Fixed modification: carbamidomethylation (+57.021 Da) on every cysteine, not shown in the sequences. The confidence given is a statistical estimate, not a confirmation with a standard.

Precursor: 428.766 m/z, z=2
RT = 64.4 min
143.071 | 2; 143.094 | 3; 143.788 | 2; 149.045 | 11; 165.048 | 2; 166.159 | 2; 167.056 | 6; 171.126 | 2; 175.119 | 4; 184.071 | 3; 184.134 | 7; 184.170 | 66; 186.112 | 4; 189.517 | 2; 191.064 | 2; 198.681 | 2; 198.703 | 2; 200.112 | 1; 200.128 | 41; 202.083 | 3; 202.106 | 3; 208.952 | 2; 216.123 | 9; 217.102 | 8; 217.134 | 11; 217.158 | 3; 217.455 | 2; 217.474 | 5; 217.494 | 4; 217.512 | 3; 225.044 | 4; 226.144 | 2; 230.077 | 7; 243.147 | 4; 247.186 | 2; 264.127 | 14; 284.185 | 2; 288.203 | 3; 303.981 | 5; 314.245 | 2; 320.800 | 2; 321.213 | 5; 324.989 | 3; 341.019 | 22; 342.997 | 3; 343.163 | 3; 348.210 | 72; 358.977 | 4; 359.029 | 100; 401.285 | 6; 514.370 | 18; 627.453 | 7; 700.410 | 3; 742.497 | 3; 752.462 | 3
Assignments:
ion	m/z
y1	175.119
y2	288.203
y3	401.285
y4	514.370
y5	627.453
b2	230.077
b3	343.163
a2	202.083
Possible sequences:
1. NDILLIR	90%
Modified residues: none | Theoretical neutral mass: 855.5178 Da | Explained intensity: 10% | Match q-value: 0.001 | Protein's organism: Danio rerio | Precursor neutral mass: 855.517 Da | Residues the ladder does not order: N1-D2

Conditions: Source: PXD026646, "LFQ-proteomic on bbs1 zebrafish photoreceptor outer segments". Source species: Danio rerio. Conditions of this sample: material: photoreceptor outer segments (retina); genotype: wild type sibling; time: adult, 5 months; extract: sucrose gradient enriched outer segments. Digest: trypsin. These are HCD spectra acquired on Q Exactive HF.